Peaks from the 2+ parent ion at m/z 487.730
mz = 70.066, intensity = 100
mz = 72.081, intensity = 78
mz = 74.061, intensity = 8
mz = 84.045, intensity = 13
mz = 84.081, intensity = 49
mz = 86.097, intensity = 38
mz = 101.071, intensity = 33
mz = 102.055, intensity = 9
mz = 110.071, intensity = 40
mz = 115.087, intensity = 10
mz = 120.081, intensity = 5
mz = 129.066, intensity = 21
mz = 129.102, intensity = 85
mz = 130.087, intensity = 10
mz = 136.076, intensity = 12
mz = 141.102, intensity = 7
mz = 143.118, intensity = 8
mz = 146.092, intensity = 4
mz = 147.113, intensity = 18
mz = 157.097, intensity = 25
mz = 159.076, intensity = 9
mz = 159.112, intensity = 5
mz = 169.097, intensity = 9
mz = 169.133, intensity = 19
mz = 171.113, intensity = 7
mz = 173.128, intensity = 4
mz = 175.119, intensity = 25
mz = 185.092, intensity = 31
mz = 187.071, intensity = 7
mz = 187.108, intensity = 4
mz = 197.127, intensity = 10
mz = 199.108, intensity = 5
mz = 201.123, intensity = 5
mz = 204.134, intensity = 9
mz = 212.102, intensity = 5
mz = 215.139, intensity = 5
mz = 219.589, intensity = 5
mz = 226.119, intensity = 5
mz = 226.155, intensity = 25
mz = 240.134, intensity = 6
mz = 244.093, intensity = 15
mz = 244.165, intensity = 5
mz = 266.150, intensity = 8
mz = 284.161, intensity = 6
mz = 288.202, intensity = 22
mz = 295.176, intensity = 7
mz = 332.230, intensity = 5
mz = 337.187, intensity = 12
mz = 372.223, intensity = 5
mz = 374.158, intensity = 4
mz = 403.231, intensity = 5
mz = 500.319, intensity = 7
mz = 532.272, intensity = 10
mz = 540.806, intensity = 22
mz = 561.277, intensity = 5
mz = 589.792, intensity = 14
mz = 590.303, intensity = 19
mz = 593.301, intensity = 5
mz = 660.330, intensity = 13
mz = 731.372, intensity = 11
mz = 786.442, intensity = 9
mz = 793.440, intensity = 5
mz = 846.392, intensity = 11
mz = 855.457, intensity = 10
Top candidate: GADAQEDLR (99%)
Modifications: none; Bonds covered: 7 of 8; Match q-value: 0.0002; Protein: Protein kinase C and casein kinase substrate in neurons protein 1 (PACSIN1, Q9BY11); Taxon: Homo sapiens
Fragment annotation:
175.12: y1
288.20: y2
403.23: y3
532.27: y4
660.33: y5
731.37: y6
846.39: y7
129.07: b2
244.09: b3
101.07: a2
84.05: E-18 immonium
86.10: L/I immonium
102.06: E immonium

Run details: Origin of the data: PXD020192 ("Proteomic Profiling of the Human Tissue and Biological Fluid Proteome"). The sample originates from Homo sapiens. Experimental condition: material: frontal cortex; clinical group: normal. For digestion, trypsin was used. The spectra come from Q Exactive HF, and fragmentation was by HCD.